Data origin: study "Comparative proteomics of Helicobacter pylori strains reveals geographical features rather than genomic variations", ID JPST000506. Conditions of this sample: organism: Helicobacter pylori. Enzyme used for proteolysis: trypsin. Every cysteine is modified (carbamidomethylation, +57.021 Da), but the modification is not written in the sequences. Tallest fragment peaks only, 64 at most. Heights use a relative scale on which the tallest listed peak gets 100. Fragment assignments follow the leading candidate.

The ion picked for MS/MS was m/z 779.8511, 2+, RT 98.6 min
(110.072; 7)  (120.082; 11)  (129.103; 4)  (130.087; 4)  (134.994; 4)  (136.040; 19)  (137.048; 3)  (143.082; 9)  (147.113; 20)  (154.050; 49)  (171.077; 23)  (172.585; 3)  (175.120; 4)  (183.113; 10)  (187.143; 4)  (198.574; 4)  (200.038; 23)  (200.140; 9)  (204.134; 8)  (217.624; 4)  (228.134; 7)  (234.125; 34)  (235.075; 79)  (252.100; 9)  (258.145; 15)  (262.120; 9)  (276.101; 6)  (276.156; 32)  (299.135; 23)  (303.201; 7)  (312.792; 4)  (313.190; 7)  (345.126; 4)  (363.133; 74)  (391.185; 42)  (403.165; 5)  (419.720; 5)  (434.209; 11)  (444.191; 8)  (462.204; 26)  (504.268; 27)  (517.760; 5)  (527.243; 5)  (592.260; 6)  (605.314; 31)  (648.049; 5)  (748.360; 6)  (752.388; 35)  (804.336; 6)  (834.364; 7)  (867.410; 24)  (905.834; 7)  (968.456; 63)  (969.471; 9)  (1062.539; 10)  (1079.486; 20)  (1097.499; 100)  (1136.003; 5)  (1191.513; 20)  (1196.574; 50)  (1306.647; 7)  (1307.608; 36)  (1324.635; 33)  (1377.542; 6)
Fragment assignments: y9 (1097.50), b2 (235.08), b3 (363.13), y8 (968.46), y10 (1196.57), y3 (391.19), y11-17 (1307.61), y6 (752.39), y11 (1324.64), y2 (276.16), y5 (605.31), y4 (504.27), b4 (462.20), y7 (867.41), b2-64 (171.08), b3-64 (299.14), y1 (147.11), y9-18 (1079.49), y2-18 (258.15), F immonium (120.08), y7^2+ (434.21), internal-QV-28 (200.14), b4-18 (444.19), internal-QV (228.13), internal-M[Oxidation]Q (276.10), b5-64 (527.24), b3-18 (345.13), y1-18 (129.10), y1-17 (130.09)
Peptide call: SM[Oxidation]QVETDFTIDEK
Certainty: almost certain
Competing matches: none
Formula: C65H103N15O27S
Share of listed intensity explained: 71%
Bond coverage: 11 of 12
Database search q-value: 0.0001
Neutral mass: 1557.688 Da